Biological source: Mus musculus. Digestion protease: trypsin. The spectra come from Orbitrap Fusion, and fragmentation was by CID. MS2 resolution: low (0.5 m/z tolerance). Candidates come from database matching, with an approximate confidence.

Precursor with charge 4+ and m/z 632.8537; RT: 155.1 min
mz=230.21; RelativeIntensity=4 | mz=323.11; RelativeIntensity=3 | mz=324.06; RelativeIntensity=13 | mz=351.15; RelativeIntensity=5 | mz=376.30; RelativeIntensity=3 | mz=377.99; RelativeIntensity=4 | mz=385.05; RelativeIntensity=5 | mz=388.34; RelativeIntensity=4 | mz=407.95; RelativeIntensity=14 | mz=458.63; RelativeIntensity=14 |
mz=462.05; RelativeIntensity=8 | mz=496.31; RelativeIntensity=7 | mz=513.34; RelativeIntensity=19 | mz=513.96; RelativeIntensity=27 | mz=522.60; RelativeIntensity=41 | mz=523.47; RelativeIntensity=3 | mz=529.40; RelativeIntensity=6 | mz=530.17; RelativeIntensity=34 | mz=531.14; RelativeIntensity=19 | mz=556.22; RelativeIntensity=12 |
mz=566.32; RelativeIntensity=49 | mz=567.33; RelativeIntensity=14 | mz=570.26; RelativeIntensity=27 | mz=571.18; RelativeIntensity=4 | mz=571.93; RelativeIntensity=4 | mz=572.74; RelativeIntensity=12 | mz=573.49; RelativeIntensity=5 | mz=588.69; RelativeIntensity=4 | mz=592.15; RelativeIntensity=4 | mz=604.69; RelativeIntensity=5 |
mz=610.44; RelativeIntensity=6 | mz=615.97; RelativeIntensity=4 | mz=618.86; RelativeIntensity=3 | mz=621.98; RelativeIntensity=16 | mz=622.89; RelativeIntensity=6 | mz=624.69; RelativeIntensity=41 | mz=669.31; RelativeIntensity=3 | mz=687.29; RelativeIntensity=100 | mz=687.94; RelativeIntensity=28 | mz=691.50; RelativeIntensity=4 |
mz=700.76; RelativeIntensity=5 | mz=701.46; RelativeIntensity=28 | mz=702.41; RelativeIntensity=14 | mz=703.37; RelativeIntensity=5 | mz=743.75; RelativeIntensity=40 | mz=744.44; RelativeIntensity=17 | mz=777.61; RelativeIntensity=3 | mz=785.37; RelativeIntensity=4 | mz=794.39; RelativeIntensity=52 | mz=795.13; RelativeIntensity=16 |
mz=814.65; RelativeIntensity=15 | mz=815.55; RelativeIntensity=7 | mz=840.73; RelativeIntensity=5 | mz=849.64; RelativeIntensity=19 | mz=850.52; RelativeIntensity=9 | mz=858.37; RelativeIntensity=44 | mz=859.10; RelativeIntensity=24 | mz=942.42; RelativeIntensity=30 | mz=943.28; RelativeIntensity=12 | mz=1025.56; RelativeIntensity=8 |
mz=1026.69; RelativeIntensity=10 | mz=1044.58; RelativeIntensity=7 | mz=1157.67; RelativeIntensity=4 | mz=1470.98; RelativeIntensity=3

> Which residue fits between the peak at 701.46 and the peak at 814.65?
Observed 113.19, residue mass 113.08, matched to leucine or isoleucine (L/I).

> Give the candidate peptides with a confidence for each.
[+229.1629]-DLNELQTLIEAHFENRK[+229.1629]
Estimated confidence: 0.99

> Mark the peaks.
687.29 = y9(2+), 794.39 = y11(2+), 566.32 = y7(2+), 858.37 = y12(2+), 522.60 = b7(2+), 743.75 = y10(2+), 942.42 = b14(2+), 701.46 = b4, 570.26 = b8-H2O(2+), 795.13 = b12-H2O(2+), 814.65 = b5, 702.41 = b4 M+1, 458.63 = y9(3+) or b2, 407.95 = b5(2+), 324.06 = y3(2+), 572.74 = y12(3+), 1026.69 = b7-NH3, 462.05 = y5(2+), 496.31 = y10(3+), 815.55 = b5 M+1, 388.34 = y4(2+), 376.30 = y1

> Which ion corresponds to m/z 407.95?
m/z 407.95 = b5(2+); the first 5 residues (DLNEL), charge 2+.